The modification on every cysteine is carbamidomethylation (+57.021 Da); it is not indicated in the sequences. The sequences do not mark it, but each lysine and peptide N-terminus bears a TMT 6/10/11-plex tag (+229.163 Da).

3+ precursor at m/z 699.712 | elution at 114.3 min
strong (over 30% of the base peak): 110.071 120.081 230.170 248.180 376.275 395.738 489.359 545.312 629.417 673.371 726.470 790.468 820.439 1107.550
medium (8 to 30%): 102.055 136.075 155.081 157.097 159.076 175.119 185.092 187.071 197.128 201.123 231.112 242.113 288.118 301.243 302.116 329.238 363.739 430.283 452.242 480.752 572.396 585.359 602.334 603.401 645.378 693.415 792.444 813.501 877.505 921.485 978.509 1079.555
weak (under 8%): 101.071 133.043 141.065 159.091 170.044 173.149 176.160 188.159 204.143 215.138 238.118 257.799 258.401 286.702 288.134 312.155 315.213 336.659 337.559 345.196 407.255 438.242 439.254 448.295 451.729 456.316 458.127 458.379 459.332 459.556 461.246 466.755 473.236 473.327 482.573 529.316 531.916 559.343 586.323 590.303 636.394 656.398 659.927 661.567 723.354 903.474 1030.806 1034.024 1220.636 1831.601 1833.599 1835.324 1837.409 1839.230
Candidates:
1. VTN[Deamidated]GAFTGEISPGM[Oxidation]IK, 98%
Modified residues: deamidation on N3 and oxidation on M14; Elemental formula: C87[13C]8H155N19[15N]2O29S; Theoretical neutral mass: 2096.1229 Da; Matched intensity: 72%; Bonds covered: 15 of 15; Protein match: Triosephosphate isomerase (Tpi1, P17751); Protein's organism: Mus musculus; Residues whose order the peaks leave open: none
Marked peaks:
102.055 imm(E)
120.081 imm(F)
141.065 int TG-H2O
155.081 int PG
157.097 int SP-CO
159.076 int TG
185.092 int SP
187.071 int GE
201.123 int IS
230.170 tag ion
242.113 int SPG
288.118 int TGE
301.243 a1
302.116 int PGM[Oxidation]
329.238 b1
363.739 y5-CH4SO²⁺
376.275 y1
395.738 y5²⁺
407.255 y6-CH4SO²⁺
430.283 b2
439.254 y6²⁺
489.359 y2
545.312 b3
572.396 y3-CH4SO
590.303 y15³⁺
602.334 b4
629.417 y4-CH4SO
636.394 y3
645.378 a5
673.371 b5
693.415 y4
726.470 y5-CH4SO
790.468 y5
792.444 a6
813.501 y6-CH4SO
820.439 b6
877.505 y6
903.474 b7-H2O
921.485 b7
978.509 b8
1079.555 a9
1107.550 b9
1220.636 b10

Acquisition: The sample was sourced from Mus musculus. Experimental condition: material: primary lung fibroblasts; tmt channels: control, hypoosmotic, hyperosmotic, low temperature, high temperature (duplicates) mixed in one run. Digested with trypsin. Run on Q Exactive, fragmented with HCD.